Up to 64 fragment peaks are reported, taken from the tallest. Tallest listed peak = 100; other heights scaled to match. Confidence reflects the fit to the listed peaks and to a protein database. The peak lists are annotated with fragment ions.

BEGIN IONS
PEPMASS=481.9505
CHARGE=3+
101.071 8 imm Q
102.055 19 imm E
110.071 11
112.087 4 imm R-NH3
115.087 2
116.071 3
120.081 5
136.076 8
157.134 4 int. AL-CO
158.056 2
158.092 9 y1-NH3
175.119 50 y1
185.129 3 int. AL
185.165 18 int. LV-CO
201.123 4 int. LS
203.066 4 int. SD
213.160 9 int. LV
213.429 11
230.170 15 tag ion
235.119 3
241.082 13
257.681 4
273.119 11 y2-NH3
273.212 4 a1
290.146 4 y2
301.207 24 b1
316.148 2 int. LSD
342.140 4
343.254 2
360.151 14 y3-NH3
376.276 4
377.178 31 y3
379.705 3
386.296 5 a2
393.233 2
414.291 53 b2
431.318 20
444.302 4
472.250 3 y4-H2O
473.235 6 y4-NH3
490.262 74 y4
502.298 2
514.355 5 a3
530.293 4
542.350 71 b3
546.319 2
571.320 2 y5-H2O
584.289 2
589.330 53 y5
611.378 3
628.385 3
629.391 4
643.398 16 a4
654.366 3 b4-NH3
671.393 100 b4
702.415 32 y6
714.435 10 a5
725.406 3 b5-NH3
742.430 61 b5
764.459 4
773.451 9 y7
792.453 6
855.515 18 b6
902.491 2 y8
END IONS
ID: [+229.1629]-ALQEALVLSDR
Confidence in the match: 99%
Modifications: a TMT 6/10/11-plex tag on the N-terminus
Precursor error: +0.1 ppm
Explained intensity: 85%
Cleavages seen: 10 of 10
From protein: Thymidine phosphorylase (TYMP, P19971)
Location: 454-464
Organism: Homo sapiens
Observed mass: 1442.830 Da
Residues the ladder does not order: none

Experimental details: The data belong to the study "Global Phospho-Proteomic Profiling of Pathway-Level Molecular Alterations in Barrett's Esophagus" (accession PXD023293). The material is from Homo sapiens. Sample conditions: material: esophageal biopsy; multiplexed: Barrett's esophagus, paired adjacent normal and non-Barrett's control biopsies. The sample was digested using trypsin. The instrument used was Q Exactive HF-X. Fragments with a clear isotope pattern were recalculated as singly charged ions.